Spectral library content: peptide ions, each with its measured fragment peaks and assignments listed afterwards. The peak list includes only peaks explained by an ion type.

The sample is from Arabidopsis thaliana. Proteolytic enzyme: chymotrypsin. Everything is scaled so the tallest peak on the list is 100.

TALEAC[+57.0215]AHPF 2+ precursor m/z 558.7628
```text
mz 243.135 abund 6 "int LE"
mz 263.137 abund 9 "y2"
mz 361.119 abund 5 "int EAC[+57.0215]"
mz 369.135 abund 10 "int C[+57.0215]AH"
mz 382.190 abund 8 "y3-H2O"
mz 400.198 abund 27 "y3"
mz 432.156 abund 7 "int EAC[+57.0215]A"
mz 440.173 abund 36 "int AC[+57.0215]AH"
mz 471.236 abund 13 "y4"
mz 631.264 abund 36 "y5"
mz 702.304 abund 88 "y6"
mz 813.338 abund 10 "y7-H2O"
mz 831.343 abund 100 "y7"
mz 854.380 abund 2 "b8"
mz 944.430 abund 56 "y8"
mz 1015.472 abund 5 "y9"
mz 1016.477 abund 5 "y9 isotope"
```
Certainty: 99%